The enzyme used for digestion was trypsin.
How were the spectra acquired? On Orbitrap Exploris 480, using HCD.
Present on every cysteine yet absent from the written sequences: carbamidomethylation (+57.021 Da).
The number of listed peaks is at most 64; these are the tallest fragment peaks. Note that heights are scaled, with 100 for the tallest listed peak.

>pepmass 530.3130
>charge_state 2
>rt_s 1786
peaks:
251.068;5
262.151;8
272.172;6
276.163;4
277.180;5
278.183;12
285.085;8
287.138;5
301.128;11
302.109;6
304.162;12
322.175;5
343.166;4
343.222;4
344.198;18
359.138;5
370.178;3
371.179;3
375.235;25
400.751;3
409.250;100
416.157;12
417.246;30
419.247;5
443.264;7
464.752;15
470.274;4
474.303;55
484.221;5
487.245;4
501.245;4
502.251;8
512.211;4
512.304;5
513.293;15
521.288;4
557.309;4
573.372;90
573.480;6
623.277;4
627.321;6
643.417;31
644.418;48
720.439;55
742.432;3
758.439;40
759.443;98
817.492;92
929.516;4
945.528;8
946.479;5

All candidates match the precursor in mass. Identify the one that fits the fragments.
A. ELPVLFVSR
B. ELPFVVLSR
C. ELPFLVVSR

It is B, ELPFVVLSR. Matched fragment ions of the b and y series: 4 for A, 7 for B and 5 for C.

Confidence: 0.99
Annotated peaks:
y2	262.151
y3	375.235
y4	474.303
y5	573.372
y6	720.439
y7	817.492
y7 2+	409.250
y5-H2O 2+	278.183
b3-H2O	322.175
int. PFV	344.198
int. PFVV	443.264
Looks chimeric with: GGWDLLLER (2+, m/z 529.78): b3 301.128, y2 304.162, b4 416.157, y3 417.246, y5 643.417, y6 758.439